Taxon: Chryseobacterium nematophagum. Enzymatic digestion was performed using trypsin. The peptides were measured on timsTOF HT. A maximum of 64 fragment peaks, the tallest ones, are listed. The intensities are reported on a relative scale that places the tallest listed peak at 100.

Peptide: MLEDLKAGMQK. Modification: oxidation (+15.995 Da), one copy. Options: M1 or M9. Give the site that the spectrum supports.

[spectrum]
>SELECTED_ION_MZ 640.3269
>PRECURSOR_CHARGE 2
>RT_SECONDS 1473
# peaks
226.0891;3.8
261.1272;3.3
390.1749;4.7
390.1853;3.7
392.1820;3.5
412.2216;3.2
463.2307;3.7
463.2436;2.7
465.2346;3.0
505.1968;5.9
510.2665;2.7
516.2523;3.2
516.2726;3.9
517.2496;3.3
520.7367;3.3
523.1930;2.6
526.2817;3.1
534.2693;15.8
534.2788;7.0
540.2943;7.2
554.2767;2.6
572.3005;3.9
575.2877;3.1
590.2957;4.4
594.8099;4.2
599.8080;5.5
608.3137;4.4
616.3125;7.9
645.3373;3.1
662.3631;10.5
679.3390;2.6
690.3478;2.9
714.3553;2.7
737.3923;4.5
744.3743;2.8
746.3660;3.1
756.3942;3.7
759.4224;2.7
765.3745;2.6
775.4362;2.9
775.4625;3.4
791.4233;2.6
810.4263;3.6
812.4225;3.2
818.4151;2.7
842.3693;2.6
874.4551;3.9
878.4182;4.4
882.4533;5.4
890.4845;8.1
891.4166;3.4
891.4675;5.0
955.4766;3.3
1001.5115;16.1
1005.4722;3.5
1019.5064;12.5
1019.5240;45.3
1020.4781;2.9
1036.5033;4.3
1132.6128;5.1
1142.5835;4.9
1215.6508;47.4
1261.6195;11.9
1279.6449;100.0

Position of the modification: M1. Written out: M[+15.9949]LEDLKAGMQK. Putting the modification on M1 matches y5 at 534.2693, y6 at 662.3631 and y9 at 1019.5240; putting it on M9 does not.

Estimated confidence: confident, 99%
Matched peaks:
261.1272	b2
390.1749	b3
463.2307	y4
505.1968	b4
510.2665	y9(2+)
517.2496	y5-17
534.2693	y5
645.3373	y6-17
662.3631	y6
746.3660	b6
775.4625	y7
890.4845	y8
1001.5115	y9-18
1005.4722	b9
1019.5240	y9
1132.6128	y10
1279.6449	precursor